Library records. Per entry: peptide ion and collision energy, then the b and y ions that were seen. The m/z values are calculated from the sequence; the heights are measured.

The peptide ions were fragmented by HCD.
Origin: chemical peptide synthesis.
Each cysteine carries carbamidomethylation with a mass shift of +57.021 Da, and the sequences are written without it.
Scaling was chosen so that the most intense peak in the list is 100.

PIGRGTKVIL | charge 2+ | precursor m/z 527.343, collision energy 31
• 132.102(6.0%) = y(1)
• 211.144(5.0%) = b(2)
• 245.186(31.0%) = y(2)
• 268.166(4.0%) = b(3)
• 355.719(26.0%) = b(7)(2+)
• 405.253(78.0%) = b(8)(2+)
• 424.267(3.0%) = b(4)
• 461.795(100.0%) = b(9)(2+)
• 478.816(2.0%) = y(9)(2+)
• 582.336(5.0%) = b(6)
• 710.431(46.0%) = b(7)
• 809.499(72.0%) = b(8)
• 843.541(14.0%) = y(8)
• 922.583(4.0%) = b(9)
• 956.625(6.0%) = y(9)

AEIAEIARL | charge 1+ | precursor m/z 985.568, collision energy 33
• 201.087(34.6%) = b(2)
• 288.203(11.5%) = y(2)
• 314.171(100.0%) = b(3)
• 359.240(30.8%) = y(3)
• 385.208(65.4%) = b(4)
• 472.324(61.5%) = y(4)
• 514.251(92.3%) = b(5)
• 601.367(7.7%) = y(5)
• 627.335(23.1%) = b(6)
• 672.404(26.9%) = y(6)
• 698.372(11.5%) = b(7)
• 785.488(73.1%) = y(7)
• 854.473(38.5%) = b(8)

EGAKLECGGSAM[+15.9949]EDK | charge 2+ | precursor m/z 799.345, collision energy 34
• 147.113(52.0%) = y(1)
• 187.071(40.0%) = b(2)
• 258.108(22.7%) = b(3)
• 262.140(100.0%) = y(2)
• 386.203(33.3%) = b(4)
• 391.182(32.0%) = y(3)
• 495.221(2.7%) = b(10)(2+)
• 499.287(72.0%) = b(5)
• 538.218(36.0%) = y(4)
• 609.255(24.0%) = y(5)
• 628.330(30.7%) = b(6)
• 670.795(30.7%) = y(12)(2+)
• 696.287(14.7%) = y(6)
• 706.313(9.3%) = y(13)(2+)
• 734.824(10.7%) = y(14)(2+)
• 753.308(17.3%) = y(7)
• 788.361(8.0%) = b(7)
• 810.330(45.3%) = y(8)
• 845.382(1.3%) = b(8)
• 902.404(5.3%) = b(9)
• 970.360(57.3%) = y(9)
• 989.436(5.3%) = b(10)
• 1060.473(9.3%) = b(11)
• 1099.403(69.3%) = y(10)
• 1212.487(53.3%) = y(11)
• 1340.582(2.7%) = y(12)
• 1451.578(2.7%) = b(14)

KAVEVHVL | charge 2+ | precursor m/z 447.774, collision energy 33
• 132.102(6.0%) = y(1)
• 200.139(7.0%) = b(2)
• 231.170(24.0%) = y(2)
• 299.208(6.0%) = b(3)
• 332.692(100.0%) = b(6)(2+)
• 368.229(47.0%) = y(3)
• 382.227(9.0%) = b(7)(2+)
• 428.250(8.0%) = b(4)
• 467.298(12.0%) = y(4)
• 527.319(61.0%) = b(5)
• 596.340(10.0%) = y(5)
• 664.378(71.0%) = b(6)
• 695.409(20.0%) = y(6)
• 763.446(3.0%) = b(7)
• 766.446(26.0%) = y(7)

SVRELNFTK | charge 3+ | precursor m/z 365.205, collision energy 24
• 147.113(15.0%) = y(1)
• 172.108(2.0%) = b(3)(2+)
• 187.108(11.0%) = b(2)
• 198.118(4.0%) = y(3)(2+)
• 236.629(5.0%) = b(4)(2+)
• 248.160(24.0%) = y(2)
• 255.140(2.0%) = y(4)(2+)
• 293.171(2.0%) = b(5)(2+)
• 343.209(4.0%) = b(3)
• 350.193(8.0%) = b(6)(2+)
• 395.229(37.0%) = y(3)
• 454.253(100.0%) = y(7)(2+)
• 472.251(28.0%) = b(4)
• 503.788(29.0%) = y(8)(2+)
• 509.272(31.0%) = y(4)
• 585.336(18.0%) = b(5)
• 622.356(2.0%) = y(5)
• 699.378(9.0%) = b(6)

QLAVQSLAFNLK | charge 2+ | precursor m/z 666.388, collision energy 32
• 147.113(23.0%) = y(1)
• 242.150(79.0%) = b(2)
• 260.197(24.0%) = y(2)
• 313.187(88.0%) = b(3)
• 353.218(3.0%) = y(6)(2+)
• 374.240(48.0%) = y(3)
• 412.255(14.0%) = b(4)
• 460.764(3.0%) = y(8)(2+)
• 510.298(2.0%) = y(9)(2+)
• 521.308(56.0%) = y(4)
• 540.314(2.0%) = b(5)
• 592.345(65.0%) = y(5)
• 627.346(1.0%) = b(6)
• 705.429(34.0%) = y(6)
• 792.461(100.0%) = y(7)
• 811.467(1.0%) = b(8)
• 920.520(71.0%) = y(8)
• 1019.588(44.0%) = y(9)
• 1090.625(77.0%) = y(10)
• 1203.710(5.0%) = y(11)